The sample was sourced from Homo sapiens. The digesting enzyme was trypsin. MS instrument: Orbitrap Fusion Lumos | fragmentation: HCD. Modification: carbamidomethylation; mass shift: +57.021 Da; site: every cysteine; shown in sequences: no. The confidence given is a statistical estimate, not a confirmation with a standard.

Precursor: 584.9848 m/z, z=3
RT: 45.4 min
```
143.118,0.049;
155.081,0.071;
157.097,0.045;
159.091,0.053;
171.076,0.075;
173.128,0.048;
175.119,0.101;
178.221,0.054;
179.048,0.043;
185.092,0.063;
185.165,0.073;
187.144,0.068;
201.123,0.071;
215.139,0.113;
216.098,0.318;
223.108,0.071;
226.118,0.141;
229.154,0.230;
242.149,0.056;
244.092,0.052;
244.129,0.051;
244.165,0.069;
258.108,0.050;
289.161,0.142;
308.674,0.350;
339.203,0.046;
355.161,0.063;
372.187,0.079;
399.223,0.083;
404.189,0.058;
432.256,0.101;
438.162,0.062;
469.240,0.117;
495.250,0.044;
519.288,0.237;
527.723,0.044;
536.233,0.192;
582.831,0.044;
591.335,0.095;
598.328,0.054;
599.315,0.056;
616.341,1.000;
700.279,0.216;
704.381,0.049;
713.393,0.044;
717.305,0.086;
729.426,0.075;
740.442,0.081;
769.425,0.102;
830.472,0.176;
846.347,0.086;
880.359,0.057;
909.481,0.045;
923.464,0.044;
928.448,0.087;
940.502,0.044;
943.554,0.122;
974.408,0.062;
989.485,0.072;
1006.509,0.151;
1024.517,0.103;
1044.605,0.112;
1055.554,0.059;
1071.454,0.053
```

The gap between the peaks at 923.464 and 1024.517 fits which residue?
A difference of 101.053 is observed; it matches threonine (T), residue mass 101.048.

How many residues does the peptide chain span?
The peptide is 16 residues long.

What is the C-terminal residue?
The residue is arginine (R).

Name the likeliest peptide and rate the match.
{"TNLGWHTLTLPSSGLR": 0.99}

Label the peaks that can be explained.
157.097,int PS-CO
159.091,imm(W)
175.119,y1
185.092,int PS
187.144,int TL-CO
215.139,int TL
216.098,b2
308.674,y6²⁺
399.223,int TLPS
432.256,y4
519.288,y5
591.335,y11²⁺
598.328,y6-H2O
599.315,y6-NH3
616.341,y6
729.426,y7
769.425,y14²⁺
830.472,y8
923.464,b8
943.554,y9
1006.509,b9-H2O
1024.517,b9
1044.605,y10

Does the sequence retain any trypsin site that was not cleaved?
Missed sites: 0.

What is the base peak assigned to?
m/z: 616.341 | Ion: y6 | Description: the last 6 residues (PSSGLR), charge 1+

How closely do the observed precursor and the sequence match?
Computed m/z 584.9846, giving +0.4 ppm error.